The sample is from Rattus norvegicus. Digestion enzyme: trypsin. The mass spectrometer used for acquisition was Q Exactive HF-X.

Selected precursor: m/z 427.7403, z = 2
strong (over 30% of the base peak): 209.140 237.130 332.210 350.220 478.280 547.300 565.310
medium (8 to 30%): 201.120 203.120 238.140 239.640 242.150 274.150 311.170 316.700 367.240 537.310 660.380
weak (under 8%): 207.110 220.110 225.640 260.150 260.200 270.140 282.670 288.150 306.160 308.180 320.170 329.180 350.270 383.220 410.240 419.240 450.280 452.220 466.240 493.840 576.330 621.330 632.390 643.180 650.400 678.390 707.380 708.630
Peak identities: 237.130: b2 +HV, 350.220: b3 +I, 478.280: b4 +Q, 239.640: b4++, 565.310: b5 +S, 678.390: b6 +I, 383.220: b7++ +S, 332.210: b3-H2O, 547.300: b5-H2O, 274.150: b5-H2O++, 660.380: b6-H2O, 209.140: a2, 450.280: a4, 650.400: a6, 242.150: internal IQ, 311.170: internal IQS-H2O, 329.180: internal IQS
Possible identities: {"HVIQSISA": "fairly confident, 95%"}
PTMs: none
Formula: C37H63N11O12
Calculated monoisotopic mass: 853.4658 Da
Intensity explained: 76%
Bond coverage: 6 of 7
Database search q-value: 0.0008
Precursor neutral mass: 853.466 Da
Cleavage: one end was not made by the enzyme